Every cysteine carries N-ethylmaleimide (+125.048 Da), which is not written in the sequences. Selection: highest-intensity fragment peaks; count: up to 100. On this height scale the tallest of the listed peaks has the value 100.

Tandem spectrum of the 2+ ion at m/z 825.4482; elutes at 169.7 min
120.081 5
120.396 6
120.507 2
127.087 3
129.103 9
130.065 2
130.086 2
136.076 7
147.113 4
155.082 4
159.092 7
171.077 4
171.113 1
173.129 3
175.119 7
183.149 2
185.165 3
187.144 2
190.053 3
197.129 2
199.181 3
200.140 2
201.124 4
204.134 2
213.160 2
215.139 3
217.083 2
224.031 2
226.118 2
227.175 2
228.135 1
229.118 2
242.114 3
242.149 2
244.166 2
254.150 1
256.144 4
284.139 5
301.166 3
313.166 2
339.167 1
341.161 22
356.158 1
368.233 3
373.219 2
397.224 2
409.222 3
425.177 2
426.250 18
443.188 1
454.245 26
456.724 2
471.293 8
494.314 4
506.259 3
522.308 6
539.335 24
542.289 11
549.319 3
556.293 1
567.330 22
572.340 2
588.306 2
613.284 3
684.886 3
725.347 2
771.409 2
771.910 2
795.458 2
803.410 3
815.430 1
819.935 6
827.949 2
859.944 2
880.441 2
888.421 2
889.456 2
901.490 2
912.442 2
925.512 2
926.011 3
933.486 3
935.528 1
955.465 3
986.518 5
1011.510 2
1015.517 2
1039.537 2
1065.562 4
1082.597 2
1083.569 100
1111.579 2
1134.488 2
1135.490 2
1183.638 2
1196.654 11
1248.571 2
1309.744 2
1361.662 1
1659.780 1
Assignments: y1 +K = 147.113, y2 +G = 204.134, y5 +PGL = 471.293, y6 +T = 572.340, y9 +SET = 889.456, y10 +P = 986.518, y11 +P = 1083.569, y11^2 = 542.289, y12 +L = 1196.654, y13 +L = 1309.744, b2 +GP = 155.082, b3 +W = 341.161, b4 +L = 454.245, b5 +L = 567.330, y1-H2O = 129.103, y1-NH3 = 130.086, y11-H2O = 1065.562, b5-H2O = 549.319, a2 = 127.087, a3 = 313.166, a4 = 426.250, a5 = 539.335, internal GL = 171.113, internal LL-CO = 199.181, internal SE = 217.083, internal LL = 227.175, internal GLG = 228.135, internal PW-CO = 256.144, internal PW = 284.139, internal PWL = 397.224, internal PPSETT = 613.284, immonium W = 159.092
Putative IDs:
1. GPWLLPPSETTPGLGK	almost certain
Mass error: -0.4 ppm
Cleavages seen: 10 of 15
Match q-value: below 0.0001
Order not fixed by the main ion series: G1-P2, S8-T10, P12-L14

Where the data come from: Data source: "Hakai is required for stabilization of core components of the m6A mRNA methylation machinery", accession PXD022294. The origin of the sample is Drosophila melanogaster. Recorded for this sample: strain: S2R+; material: cells; genotype: control knockdown (lacZ dsRNA). The proteins underwent trypsin digestion. Instrument: Q Exactive Plus, HCD.